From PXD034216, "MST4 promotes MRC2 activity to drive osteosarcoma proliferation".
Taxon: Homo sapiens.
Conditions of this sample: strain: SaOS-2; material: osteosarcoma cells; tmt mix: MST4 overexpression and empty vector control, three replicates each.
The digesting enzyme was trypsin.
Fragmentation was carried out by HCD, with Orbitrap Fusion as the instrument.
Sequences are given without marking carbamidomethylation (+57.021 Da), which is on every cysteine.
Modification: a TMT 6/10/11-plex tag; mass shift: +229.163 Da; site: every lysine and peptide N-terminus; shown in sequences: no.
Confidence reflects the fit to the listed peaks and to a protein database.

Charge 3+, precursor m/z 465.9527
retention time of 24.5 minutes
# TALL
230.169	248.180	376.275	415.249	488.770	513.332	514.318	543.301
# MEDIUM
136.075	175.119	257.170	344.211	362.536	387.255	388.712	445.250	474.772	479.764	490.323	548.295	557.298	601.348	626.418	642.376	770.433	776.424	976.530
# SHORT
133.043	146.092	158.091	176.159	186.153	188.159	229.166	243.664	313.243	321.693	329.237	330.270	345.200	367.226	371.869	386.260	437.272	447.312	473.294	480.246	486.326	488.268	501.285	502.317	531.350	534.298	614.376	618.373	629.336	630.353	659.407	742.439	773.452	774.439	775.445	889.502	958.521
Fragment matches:
y1 376.275
y2 513.332
y2^2 257.170
y3 626.418
b1 344.211
b2 415.249
b3 514.318
b4 642.376
b5 770.433
a2 387.255
a3 486.326
a5 742.439
whole tag 230.169
Suggested sequence: NAVQQLHK (prob. 0.99)
PTMs: only the fixed ones | Theoretical neutral mass: 1394.8400 Da | Error: -2.7 ppm | Bonds covered: 7 of 7 | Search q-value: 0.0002 | Neutral mass: 1394.836 Da | Stretches of unproven order: none